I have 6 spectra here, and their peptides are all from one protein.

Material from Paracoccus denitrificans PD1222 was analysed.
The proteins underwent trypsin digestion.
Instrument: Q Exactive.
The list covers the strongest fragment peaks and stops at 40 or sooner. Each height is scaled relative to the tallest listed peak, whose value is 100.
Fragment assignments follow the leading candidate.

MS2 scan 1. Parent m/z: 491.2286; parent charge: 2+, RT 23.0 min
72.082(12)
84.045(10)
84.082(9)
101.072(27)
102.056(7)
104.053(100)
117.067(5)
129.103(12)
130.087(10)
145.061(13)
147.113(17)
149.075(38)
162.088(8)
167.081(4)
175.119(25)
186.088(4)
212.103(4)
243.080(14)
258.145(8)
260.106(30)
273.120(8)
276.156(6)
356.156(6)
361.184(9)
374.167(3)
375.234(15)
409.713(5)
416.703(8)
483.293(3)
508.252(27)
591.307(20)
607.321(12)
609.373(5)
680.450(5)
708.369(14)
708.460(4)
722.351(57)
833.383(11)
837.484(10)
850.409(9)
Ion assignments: y1 at 175.119 | y3 at 375.234 | y5 at 591.307 | y6 at 722.351 | y7 at 850.409 | b2 at 260.106 | y7-NH3 at 833.383 | y7-H2O++ at 416.703 | b2-NH3 at 243.080 | V immonium at 72.082 | Q-NH3 immonium at 84.045 | Q immonium at 101.072 | M immonium at 104.053
Top hit: MQMTDTVR
Confidence in the match: 99%
Close rivals: n/a

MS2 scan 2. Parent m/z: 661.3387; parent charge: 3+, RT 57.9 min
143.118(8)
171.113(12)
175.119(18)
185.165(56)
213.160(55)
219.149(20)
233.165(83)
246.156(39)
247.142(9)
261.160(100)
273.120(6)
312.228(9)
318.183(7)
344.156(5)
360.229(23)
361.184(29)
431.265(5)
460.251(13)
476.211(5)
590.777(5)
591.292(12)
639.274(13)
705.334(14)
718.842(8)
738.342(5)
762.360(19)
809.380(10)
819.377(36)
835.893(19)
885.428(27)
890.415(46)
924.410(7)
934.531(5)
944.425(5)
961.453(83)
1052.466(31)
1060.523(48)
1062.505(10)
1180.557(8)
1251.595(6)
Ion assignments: y1 at 175.119 | y2 at 246.156 | y3 at 361.184 | y4 at 476.211 | y5 at 639.274 | y6 at 738.342 | y7 at 809.380 | y8 at 924.410 | y10 at 1052.466 | y11 at 1180.557 | y12 at 1251.595 | y15++ at 718.842 | y16++ at 762.360 | y17++ at 835.893 | y18++ at 885.428 | b2 at 213.160 | b3 at 312.228 | y3-NH3 at 344.156 | a2 at 185.165 | internal AV-CO at 143.118 | internal AV at 171.113 | internal VF-CO at 219.149 | internal VF at 247.142 | internal SGGA at 273.120
Top hit: IVVFSGGAAKGADAVYDDAR
Confidence in the match: 99%
Close rivals: n/a
Likely co-fragmented peptide: LFVAANNMVGER, charge 2, m/z 660.84; its peaks: b2 at 261.160 | b3 at 360.229 | b4 at 431.265 | y4 at 460.251 | y5 at 591.292 | y6 at 705.334 | y7 at 819.377 | y8 at 890.415 | y9 at 961.453 | y10 at 1060.523

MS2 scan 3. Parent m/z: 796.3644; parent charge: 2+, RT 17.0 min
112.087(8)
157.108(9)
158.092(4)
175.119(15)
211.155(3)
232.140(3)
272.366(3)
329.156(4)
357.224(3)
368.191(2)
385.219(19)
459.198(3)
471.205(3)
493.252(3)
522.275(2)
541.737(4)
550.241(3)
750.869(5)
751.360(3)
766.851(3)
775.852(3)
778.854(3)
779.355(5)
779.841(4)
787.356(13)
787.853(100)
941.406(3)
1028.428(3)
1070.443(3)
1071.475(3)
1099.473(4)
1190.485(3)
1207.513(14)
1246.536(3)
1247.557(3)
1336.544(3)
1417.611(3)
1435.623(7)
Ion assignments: y1 at 175.119 | y2 at 232.140 | y4 at 493.252 | y9 at 1070.443 | y10 at 1207.513 | y11 at 1336.544 | y12 at 1435.623 | b3 at 385.219 | b4 at 522.275 | b7 at 941.406 | b7++ at 471.205 | b8 at 1028.428 | b9 at 1099.473 | b9++ at 550.241 | b10 at 1246.536 | b12 at 1417.611 | y1-H2O at 157.108 | y1-NH3 at 158.092 | y3-NH3 at 329.156 | y10-NH3 at 1190.485 | b3-NH3 at 368.191 | b9-NH3++ at 541.737 | a3 at 357.224 | a9 at 1071.475 | precursor-H2O++ at 787.356 | precursor-NH3++ at 787.853 | R-NH3 immonium at 112.087
Top hit: RVEHC(+57.02)MQSAFNGR
Confidence in the match: 99%
Close rivals: n/a

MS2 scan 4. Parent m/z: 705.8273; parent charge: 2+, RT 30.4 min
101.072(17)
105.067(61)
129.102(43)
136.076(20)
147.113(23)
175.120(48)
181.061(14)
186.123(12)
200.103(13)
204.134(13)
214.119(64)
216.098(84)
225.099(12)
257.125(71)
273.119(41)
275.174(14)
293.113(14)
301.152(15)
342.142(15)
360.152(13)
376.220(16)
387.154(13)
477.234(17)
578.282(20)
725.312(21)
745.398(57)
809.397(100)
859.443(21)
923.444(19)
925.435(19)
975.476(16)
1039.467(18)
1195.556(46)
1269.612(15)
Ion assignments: y1 at 147.113 | y2 at 204.134 | y3 at 275.174 | y4 at 376.220 | y6 at 578.282 | y7 at 725.312 | y9 at 925.435 | y10 at 1039.467 | b2 at 214.119 | b3 at 301.152 | y1-H2O at 129.102 | y10-CH4SO at 975.476 | a2 at 186.123
Top hit: VNSANSLM(+15.99)SDTAGK
Confidence in the match: 99%
Close rivals: n/a
Likely co-fragmented peptide: SQGSQNPYNM(+15.99)IR, charge 2, m/z 705.83; its peaks: y1 at 175.120 | b2 at 216.098 | b3 at 273.119 | b4 at 360.152 | y6 at 809.397 | y7 at 923.444 | y10 at 1195.556

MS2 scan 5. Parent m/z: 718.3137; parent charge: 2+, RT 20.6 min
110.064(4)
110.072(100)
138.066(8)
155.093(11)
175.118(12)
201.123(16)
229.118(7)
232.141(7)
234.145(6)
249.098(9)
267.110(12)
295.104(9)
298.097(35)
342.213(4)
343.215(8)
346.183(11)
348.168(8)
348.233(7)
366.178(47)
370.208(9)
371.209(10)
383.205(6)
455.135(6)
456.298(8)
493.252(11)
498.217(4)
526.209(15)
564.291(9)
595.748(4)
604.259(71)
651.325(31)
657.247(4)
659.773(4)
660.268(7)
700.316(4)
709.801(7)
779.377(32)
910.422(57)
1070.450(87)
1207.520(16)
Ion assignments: y1 at 175.118 | y2 at 232.141 | y3 at 346.183 | y4 at 493.252 | y5 at 564.291 | y6 at 651.325 | y7 at 779.377 | y8 at 910.422 | y9 at 1070.450 | y10 at 1207.520 | y10++ at 604.259 | b2 at 229.118 | b3 at 366.178 | b4 at 526.209 | b5 at 657.247 | y10-NH3++ at 595.748 | y11-H2O++ at 659.773 | y11-NH3++ at 660.268 | b3-H2O at 348.168 | a2 at 201.123 | a4 at 498.217 | precursor-NH3++ at 709.801 | internal EH-H2O at 249.098 | internal EH at 267.110 | internal HC(+57.02) at 298.097 | H immonium at 110.072
Top hit: VEHC(+57.02)MQSAFNGR
Confidence in the match: 99%
Close rivals: n/a

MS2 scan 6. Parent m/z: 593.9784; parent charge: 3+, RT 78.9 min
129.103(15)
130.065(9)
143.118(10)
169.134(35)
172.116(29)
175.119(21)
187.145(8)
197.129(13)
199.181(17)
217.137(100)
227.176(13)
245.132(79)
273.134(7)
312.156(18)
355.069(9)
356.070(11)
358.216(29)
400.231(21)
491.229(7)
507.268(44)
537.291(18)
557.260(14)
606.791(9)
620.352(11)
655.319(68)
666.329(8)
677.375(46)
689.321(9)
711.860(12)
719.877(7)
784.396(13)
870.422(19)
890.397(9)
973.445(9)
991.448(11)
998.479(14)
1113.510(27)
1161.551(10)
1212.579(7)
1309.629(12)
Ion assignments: y1 at 175.119 | y4 at 400.231 | y5 at 537.291 | y6 at 666.329 | y8 at 870.422 | y9 at 998.479 | y10 at 1113.510 | y10++ at 557.260 | y11 at 1212.579 | y11++ at 606.791 | y12 at 1309.629 | y12++ at 655.319 | y13++ at 711.860 | b2 at 245.132 | b3 at 358.216 | y9-NH3++ at 491.229 | a2 at 217.137 | internal PV-CO at 169.134 | internal PV at 197.129 | internal II-CO at 199.181 | internal II at 227.176 | internal PVD at 312.156
Top hit: MIILPVDQGFEHGPAR
Confidence in the match: 99%
Close rivals: n/a

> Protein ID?
fructose-bisphosphate aldolase (Pden_1920, A1B3C0).

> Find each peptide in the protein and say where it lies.
MQMTDTVR (1-8), MIILPVDQGFEHGPAR (40-55), VNSANSLMSDTAGK (105-118), RVEHCMQSAFNGR (237-249), VEHCMQSAFNGR (238-249), IVVFSGGAAKGADAVYDDAR (251-270).

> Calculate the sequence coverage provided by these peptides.
Coverage: 71 of 309 residues, 23%.